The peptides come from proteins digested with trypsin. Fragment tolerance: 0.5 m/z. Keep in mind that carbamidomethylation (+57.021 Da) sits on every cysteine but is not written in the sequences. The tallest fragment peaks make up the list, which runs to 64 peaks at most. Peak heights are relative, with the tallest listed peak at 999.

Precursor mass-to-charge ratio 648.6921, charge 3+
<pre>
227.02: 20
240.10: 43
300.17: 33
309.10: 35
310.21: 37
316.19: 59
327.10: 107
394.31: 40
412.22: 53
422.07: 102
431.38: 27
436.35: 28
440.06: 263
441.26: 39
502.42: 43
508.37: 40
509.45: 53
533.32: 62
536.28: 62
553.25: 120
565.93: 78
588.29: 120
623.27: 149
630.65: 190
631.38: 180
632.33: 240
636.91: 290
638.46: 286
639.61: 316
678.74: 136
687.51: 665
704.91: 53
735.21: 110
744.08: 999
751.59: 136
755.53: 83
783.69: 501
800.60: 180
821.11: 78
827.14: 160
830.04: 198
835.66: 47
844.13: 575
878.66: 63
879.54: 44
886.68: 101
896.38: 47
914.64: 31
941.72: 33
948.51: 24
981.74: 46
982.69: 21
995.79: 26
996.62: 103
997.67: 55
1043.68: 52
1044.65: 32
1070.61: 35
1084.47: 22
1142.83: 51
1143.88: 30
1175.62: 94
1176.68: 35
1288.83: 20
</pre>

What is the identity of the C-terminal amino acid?
Lysine, i.e. K.

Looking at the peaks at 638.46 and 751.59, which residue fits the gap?
For a gap of 113.13, the match is leucine or isoleucine (L/I), with residue mass 113.08.

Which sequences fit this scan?
EQSLLQDDK[Label:13C(6)15N(2)]QIEQIIK[Label:13C(6)15N(2)] (confidence 99%)

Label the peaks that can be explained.
y(4)	509.45
y(5)	638.46
y(6)	751.59
y(8)^2+	508.37
y(9)^2+	565.93
y(10)^2+	623.27
y(11)^2+	687.51
y(12)^2+	744.08
y(13)^2+	800.60
y(14)^2+	844.13
b(9)^2+	533.32
b(2)-H2O	240.10
b(3)-H2O	327.10
b(5)-H2O	553.25
b(10)-H2O	1175.62
b(10)-H2O^2+	588.29
b(14)-H2O^2+	830.04
b(15)-H2O^2+	886.68
b(10)-H2O 13C	1176.68

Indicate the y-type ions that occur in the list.
y4, y5, y6, y8, y9, y10, y11, y12, y13 and y14.

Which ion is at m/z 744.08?
m/z 744.08 is labelled y(12)^2+, which refers to the last 12 residues (LQDDKQIEQIIK), charge 2+.

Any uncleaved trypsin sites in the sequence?
No.

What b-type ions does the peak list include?
b9.